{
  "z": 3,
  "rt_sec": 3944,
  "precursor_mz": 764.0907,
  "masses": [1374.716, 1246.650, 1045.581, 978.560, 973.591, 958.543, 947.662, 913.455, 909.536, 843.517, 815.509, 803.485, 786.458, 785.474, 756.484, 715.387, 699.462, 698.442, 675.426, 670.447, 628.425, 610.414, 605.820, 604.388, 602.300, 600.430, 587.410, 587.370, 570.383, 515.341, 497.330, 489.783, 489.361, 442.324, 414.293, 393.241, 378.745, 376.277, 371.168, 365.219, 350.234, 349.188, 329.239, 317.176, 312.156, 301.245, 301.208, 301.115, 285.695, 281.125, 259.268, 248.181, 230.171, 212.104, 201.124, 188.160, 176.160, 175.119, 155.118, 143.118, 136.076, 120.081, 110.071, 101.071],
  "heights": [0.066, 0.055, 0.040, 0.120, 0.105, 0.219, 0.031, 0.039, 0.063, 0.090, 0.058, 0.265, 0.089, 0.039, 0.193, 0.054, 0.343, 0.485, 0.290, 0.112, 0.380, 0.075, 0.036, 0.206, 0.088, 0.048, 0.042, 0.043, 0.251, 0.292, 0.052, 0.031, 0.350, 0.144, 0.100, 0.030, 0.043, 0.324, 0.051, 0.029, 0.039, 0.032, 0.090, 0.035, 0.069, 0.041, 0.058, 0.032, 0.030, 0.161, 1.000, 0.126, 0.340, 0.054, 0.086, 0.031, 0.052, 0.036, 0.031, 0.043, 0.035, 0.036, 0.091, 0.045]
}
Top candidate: [TMT6plex]-ALTIAGSDSSGGAGIQADLK[TMT6plex] (confidence 99%)
Mods: a TMT 6/10/11-plex tag on the N-terminus and a TMT 6/10/11-plex tag on K20; Calculated monoisotopic mass: 2289.2582 Da; Mass error: -3.5 ppm; Explained intensity: 51%; Cleavages seen: 17 of 19; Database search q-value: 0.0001; From protein: Pyridoxine kinase (pdxK, P39610); Species: Bacillus subtilis
Peak identities: 101.07 (Imm-Q), 230.17 (intact tag), 301.21 (b1), 376.28 (y1), 393.24 (y5-18^2+), 414.29 (b2), 489.36 (y2), 497.33 (b3-18), 515.34 (b3), 600.43 (a4), 604.39 (y3), 610.41 (b4-18), 628.43 (b4), 675.43 (y4), 699.46 (b5), 756.48 (b6), 785.47 (y5-18), 786.46 (y5-17), 803.49 (y5), 843.52 (b7), 958.54 (b8), 973.59 (y7), 1045.58 (b9), 1246.65 (b12), 1374.72 (b14)

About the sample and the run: Species: Bacillus subtilis PY79. Recorded for this sample: strain: PY79; material: mature spores; extract: high pH reversed-phase peptide fraction; fraction: 4. The sample was digested using trypsin. The experiment used Orbitrap Fusion as its mass spectrometer.